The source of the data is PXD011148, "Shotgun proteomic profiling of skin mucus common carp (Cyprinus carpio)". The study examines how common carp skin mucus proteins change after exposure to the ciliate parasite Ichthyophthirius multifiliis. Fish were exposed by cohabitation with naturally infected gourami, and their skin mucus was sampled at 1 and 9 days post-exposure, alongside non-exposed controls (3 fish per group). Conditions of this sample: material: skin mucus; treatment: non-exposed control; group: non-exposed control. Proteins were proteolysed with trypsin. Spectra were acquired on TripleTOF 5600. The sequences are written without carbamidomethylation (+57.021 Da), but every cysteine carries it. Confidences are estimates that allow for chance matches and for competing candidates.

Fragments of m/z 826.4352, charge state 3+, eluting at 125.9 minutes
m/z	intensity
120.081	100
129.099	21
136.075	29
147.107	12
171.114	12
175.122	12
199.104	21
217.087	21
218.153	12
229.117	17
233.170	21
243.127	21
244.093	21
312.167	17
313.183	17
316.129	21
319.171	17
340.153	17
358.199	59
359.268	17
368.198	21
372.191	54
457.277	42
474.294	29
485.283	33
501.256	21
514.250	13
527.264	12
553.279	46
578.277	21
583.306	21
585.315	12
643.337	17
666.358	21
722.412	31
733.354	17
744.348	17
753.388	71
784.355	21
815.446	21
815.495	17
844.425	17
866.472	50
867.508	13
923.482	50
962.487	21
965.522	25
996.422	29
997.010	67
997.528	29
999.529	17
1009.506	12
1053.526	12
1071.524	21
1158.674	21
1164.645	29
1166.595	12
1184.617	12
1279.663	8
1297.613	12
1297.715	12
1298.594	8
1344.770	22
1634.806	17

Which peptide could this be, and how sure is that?
1) [-17.0265]-QLFIFTDGEVWNTKEVLDLVK - 0.99

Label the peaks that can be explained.
120.081  immonium F
359.268  y3
372.191  b3
474.294  y4
485.283  b4
722.412  y12^2
815.446  y14^2
815.495  y7
923.482  y16^2
997.010  y17^2
1158.674  y10
1344.770  y11

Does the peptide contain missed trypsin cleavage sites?
missed=1; after K14.

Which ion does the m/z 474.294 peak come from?
m/z: 474.294 | Ion: y4 | Description: the last 4 residues (DLVK), charge 1+

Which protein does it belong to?
von Willebrand factor A domain containing 5A (A0A8C2FXW1), residues 388 to 408; the same sequence is also encoded elsewhere (other genes: 7).

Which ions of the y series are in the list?
y3, y4, y7, y10, y11, y12, y14, y16 and y17.